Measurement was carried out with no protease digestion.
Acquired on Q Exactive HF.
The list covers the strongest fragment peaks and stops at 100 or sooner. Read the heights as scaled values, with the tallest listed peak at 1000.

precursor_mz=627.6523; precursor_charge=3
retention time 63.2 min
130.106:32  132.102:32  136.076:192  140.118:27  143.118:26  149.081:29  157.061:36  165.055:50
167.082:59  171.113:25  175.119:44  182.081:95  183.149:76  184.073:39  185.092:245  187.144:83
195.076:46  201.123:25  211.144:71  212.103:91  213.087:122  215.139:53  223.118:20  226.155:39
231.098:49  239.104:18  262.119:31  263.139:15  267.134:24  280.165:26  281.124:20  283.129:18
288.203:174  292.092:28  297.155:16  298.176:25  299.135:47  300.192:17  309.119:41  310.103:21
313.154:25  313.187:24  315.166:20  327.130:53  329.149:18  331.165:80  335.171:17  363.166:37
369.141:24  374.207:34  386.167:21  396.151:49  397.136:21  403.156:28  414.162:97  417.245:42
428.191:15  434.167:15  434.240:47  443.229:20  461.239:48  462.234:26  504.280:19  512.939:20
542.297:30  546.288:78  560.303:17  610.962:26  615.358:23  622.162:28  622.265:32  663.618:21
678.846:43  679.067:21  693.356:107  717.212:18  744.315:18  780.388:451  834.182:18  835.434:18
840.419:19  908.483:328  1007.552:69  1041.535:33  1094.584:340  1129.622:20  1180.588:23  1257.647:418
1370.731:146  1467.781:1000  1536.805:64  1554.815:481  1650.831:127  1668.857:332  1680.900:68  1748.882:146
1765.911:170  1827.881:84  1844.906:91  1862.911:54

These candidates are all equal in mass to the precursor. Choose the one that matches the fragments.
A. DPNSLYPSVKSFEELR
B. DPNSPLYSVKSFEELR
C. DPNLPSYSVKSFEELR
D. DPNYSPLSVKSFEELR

Answer B: DPNSPLYSVKSFEELR.

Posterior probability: 0.99
Peak identities:
175.119	y1
288.203	y2
417.245	y3
546.288	y4
693.356	y5
780.388	y6
908.483	y7
1007.552	y8
504.280	y8++
1094.584	y9
1257.647	y10
1370.731	y11
1467.781	y12
1554.815	y13
1668.857	y14
1765.911	y15
213.087	b2
327.130	b3
414.162	b4
1536.805	y13-H2O
1748.882	y15-NH3
195.076	b2-H2O
309.119	b3-H2O
310.103	b3-NH3
396.151	b4-H2O
397.136	b4-NH3
185.092	a2
299.135	a3
386.167	a4
183.149	internal PL-CO
211.144	internal PL
212.103	internal PN
280.165	internal SPL-H2O
298.176	internal SPL
374.207	internal PLY
461.239	internal SPLY
136.076	immonium Y